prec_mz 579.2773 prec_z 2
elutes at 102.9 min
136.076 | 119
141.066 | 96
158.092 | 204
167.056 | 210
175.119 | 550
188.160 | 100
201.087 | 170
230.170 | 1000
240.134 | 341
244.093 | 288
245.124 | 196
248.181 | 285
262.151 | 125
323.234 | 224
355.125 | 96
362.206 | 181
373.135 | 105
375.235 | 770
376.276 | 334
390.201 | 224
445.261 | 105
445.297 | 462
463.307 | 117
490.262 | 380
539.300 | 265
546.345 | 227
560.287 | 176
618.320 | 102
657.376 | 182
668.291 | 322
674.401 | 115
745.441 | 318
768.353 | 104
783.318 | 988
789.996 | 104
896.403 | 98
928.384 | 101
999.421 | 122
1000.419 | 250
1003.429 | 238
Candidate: [+229.1629]-C[+57.0215]YDDLSR
ID confidence: 0.99
Mods: a TMT 6/10/11-plex tag on the N-terminus and carbamidomethylation on C1
Chemical formula: C45[13C]4H77N12[15N]O17S
Monoisotopic mass: 1156.5386 Da
Mass error: +1.3 ppm
Backbone bonds with an ion: 5 of 6
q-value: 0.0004
Taxon: Homo sapiens
Measured neutral mass: 1156.540 Da
Labelled peaks:
- 175.119: y1
- 262.151: y2
- 375.235: y3
- 490.262: y4
- 768.353: y6
- 390.201: b1
- 668.291: b3
- 783.318: b4
- 896.403: b5
- 158.092: y1-17
- 245.124: y2-17
- 362.206: a1
- 136.076: Y immonium
- 230.170: cleaved tag

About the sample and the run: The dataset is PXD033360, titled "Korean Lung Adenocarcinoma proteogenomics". The sample material stems from Homo sapiens. Protein cleavage by trypsin. Note that the data were acquired on Q Exactive with HCD fragmentation.